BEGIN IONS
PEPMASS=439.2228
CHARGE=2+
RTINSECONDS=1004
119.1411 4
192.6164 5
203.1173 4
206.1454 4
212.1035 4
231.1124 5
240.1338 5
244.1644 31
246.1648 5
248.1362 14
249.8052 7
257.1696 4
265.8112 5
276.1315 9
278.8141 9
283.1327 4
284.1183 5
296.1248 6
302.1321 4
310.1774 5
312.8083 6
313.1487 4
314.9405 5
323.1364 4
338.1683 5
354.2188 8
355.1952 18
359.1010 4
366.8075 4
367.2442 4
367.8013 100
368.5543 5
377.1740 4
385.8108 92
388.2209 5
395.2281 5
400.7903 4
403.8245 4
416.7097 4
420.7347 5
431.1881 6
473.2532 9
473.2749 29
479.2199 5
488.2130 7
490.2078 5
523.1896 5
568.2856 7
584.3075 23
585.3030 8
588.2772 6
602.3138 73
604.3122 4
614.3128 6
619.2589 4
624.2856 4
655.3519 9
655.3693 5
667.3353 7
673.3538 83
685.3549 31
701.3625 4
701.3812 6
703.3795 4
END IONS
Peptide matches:
#1 (+57.02)-FAETQPK: probable, 85%
Calculated monoisotopic mass: 876.4341 Da
Precursor error: -3.5 ppm
Matched intensity: 39%
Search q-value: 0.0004
From protein: Elongation factor 1-gamma (EEF1G, P26641)
Protein positions: 221-227
Taxon: Homo sapiens
Residues whose order the peaks leave open: T4-Q5, P6-K7
Annotated peaks:
mz,ion
244.16,y2 +PK
473.27,y4 +TQ
602.31,y5 +E
673.35,y6 +A
276.13,b2 +(+57.02)-FA
355.20,y3-NH3
584.31,y5-H2O
655.35,y6-H2O
488.21,b4-H2O
248.14,a2
302.13,internal AET

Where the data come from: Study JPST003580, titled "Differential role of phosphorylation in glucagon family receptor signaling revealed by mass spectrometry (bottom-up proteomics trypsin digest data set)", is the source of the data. Derived from Homo sapiens. The study asks which C-terminal tail residues of glucagon-family class B1 GPCRs (GCGR, GIPR, GLP-1R) become phosphorylated after agonist stimulation. In this bottom-up dataset, HEK293-derived cells transiently expressing FLAG-tagged GCGR or GIPR were stimulated for 10 min with 1 µM native peptide agonist or DMSO vehicle. In a further GCGR experiment, cells were treated with a biotinylated agonist or antagonist and the receptor was enriched on streptavidin. Receptors were immunoprecipitated or enriched and digested with trypsin for phosphopeptide quantification. The sample: strain: FreeStyle 293-F; material: cells; treatment: vehicle (DMSO); time: 10 min. Proteins were subjected to digestion with trypsin.